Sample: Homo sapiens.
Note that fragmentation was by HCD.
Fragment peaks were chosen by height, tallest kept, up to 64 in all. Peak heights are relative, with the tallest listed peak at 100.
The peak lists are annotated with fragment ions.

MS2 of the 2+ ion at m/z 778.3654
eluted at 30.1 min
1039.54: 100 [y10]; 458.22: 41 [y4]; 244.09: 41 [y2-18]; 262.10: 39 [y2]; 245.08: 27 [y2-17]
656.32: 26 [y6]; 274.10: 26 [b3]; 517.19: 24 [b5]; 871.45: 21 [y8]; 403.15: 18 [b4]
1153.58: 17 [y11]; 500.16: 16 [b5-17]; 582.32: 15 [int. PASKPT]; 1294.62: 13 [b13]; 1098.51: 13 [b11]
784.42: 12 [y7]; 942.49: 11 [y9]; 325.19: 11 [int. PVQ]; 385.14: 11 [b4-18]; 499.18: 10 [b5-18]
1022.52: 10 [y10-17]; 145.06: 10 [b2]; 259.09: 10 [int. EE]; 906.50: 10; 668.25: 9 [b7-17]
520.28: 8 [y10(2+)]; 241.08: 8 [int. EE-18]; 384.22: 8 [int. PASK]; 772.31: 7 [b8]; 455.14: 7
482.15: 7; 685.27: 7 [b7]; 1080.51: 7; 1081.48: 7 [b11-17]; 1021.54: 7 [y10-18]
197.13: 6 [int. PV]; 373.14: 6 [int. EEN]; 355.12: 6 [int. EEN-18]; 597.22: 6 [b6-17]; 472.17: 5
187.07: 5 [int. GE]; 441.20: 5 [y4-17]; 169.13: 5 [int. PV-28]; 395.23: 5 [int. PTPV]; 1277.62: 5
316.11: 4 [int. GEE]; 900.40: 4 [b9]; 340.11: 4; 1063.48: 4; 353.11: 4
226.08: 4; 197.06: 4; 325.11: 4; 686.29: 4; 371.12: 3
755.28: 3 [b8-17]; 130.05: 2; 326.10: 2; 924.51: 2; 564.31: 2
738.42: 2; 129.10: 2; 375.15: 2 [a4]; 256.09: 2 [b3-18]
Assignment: SGEENPASKPTPVQD (99%)
Modifications: none
Monoisotopic mass: 1554.7162 Da
Explained intensity: 88%
Cleavages seen: 10 of 14
From protein: Platelet-activating factor acetylhydrolase IB subunit alpha1 (PAFAH1B3, Q15102)
Residues: 2-16
Protein's organism: Homo sapiens
Neutral mass: 1554.716 Da
Residues the ladder does not order: S1-G2, P10-T11, P12-V13, Q14-D15